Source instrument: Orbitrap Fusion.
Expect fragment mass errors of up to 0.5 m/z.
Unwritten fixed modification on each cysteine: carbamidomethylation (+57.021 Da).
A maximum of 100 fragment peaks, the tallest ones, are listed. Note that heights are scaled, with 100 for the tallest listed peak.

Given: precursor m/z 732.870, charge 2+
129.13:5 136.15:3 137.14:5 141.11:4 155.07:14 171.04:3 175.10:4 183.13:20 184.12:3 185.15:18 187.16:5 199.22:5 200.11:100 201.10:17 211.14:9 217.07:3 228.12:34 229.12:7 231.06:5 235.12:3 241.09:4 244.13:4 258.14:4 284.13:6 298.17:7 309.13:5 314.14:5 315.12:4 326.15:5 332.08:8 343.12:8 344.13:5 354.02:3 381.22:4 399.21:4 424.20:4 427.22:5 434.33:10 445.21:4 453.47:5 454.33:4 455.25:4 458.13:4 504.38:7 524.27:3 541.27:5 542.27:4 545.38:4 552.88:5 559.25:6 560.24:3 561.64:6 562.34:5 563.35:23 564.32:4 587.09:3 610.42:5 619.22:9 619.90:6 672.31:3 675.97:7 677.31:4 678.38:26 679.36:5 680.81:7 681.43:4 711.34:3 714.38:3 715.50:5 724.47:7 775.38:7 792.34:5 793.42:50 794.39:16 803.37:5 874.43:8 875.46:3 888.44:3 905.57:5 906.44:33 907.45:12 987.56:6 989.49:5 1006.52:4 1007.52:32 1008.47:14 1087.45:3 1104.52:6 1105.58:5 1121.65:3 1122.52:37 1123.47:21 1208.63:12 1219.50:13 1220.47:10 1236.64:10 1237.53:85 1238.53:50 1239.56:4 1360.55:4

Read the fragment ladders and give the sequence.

The precursor's neutral mass is 1463.725 Da, given m/z 732.870 and charge 2+.

The y-ion series, read from the C-terminus, with a start of 19.018 (water plus a proton):
y ion 185.15: +166.13 = a gap (residues unknown)
y ion 298.17: +113.02 = L/I
y ion 434.33: +136.16 = a gap (residues unknown)
y ion 563.35: +129.02 = E
y ion 678.38: +115.03 = D
y ion 793.42: +115.04 = D
y ion 906.44: +113.02 = L/I
y ion 1007.52: +101.08 = T
y ion 1122.52: +115.00 = D
y ion 1237.53: +115.01 = D
What is left from the last y ion to MH+: 227.20 = maybe A + R, or K/Q + V, or L/I + N; order not shown

In the b series, reading runs from the N-terminus and begins at a proton (1.007):
b2 228.12: +227.11 = maybe A + R, or K/Q + V, or L/I + N; order not shown
b3 343.12: +115.00 = D
b4 458.13: +115.01 = D
b5 559.25: +101.12 = T
b6 672.31: +113.06 = L/I

So far the sequence reads <227.11>DDTLDDE<136.16>L<166.13>, with masses in place of the unread parts. Read L as L or I.

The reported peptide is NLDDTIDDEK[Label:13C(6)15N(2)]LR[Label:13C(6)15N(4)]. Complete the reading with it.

227.11 Da is NL, whose residues add up to 227.127.
136.16 Da is K[Label:13C(6)15N(2)], whose residues add up to 136.109.
166.13 Da is R[Label:13C(6)15N(4)], whose residues add up to 166.109.
Its calculated mass is 1463.722 Da, and the precursor gives 1463.725.

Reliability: high
Fragment ions: 185.15: y(1), 298.17: y(2), 434.33: y(3), 563.35: y(4), 678.38: y(5), 793.42: y(6), 906.44: y(7), 1007.52: y(8), 1122.52: y(9), 1237.53: y(10), 619.22: y(10)++, 228.12: b(2), 343.12: b(3), 458.13: b(4), 559.25: b(5), 672.31: b(6), 545.38: y(4)-H2O, 775.38: y(6)-H2O, 888.44: y(7)-H2O, 989.49: y(8)-H2O, 1104.52: y(9)-H2O, 1219.50: y(10)-H2O, 211.14: b(2)-NH3, 326.15: b(3)-NH3, 541.27: b(5)-H2O, 200.11: a(2), 564.32: y(4) iso1, 679.36: y(5) iso1, 794.39: y(6) iso1, 907.45: y(7) iso1, 1008.47: y(8) iso1, 1123.47: y(9) iso1, 1220.47: y(10)-H2O iso1, 1238.53: y(10) iso1